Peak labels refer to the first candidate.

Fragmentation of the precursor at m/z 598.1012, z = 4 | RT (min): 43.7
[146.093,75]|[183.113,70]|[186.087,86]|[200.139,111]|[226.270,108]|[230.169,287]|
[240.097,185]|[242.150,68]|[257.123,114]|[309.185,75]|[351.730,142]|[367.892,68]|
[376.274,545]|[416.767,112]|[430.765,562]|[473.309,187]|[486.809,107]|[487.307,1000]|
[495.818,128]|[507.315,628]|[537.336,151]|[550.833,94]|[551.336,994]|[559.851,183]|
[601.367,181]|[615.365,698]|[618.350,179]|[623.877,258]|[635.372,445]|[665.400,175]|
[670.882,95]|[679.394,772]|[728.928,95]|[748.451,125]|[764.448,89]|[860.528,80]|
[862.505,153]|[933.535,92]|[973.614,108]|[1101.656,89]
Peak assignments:
y1 +K(tmt) 376.274
y2 +M 507.315
y3 +Q 635.372
y4 +L 748.451
y5 +N 862.505
y6 +A 933.535
b2++ +(tmt)-K(tmt)D 351.730
b4 +SA 860.528
b4++ 430.765
b5 +I 973.614
b5++ 487.307
b6 +Q 1101.656
b6++ 551.336
b7++ +Q 615.365
b8++ +Q 679.394
b9++ +V 728.928
b10++ +A 764.448
y3-NH3 618.350
b8-NH3++ 670.882
int. AN 186.087
int. IQ 242.150
int. QQ 257.123
whole tag 230.169
Leading candidate: (tmt)-K(tmt)DSAIQQQVANLQMK(tmt)
Estimated confidence: 0.99
Other candidates: none in contention
Monoisotopic mass: 2388.3767 Da; Matched intensity: 77%; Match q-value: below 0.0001; Source protein: Cytoplasmic dynein 1 heavy chain 1 (DYNC1H1, Q14204); Taxon: Homo sapiens; Neutral mass: 2388.376 Da; Residues whose order the peaks leave open: K1-D2, S3-A4

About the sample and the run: The sample originates from Homo sapiens. Recorded for this sample: strain: SaOS-2; material: osteosarcoma cells; tmt mix: MST4 overexpression and empty vector control, three replicates each. The protease here was trypsin. The spectra come from Orbitrap Fusion, and fragmentation was by HCD.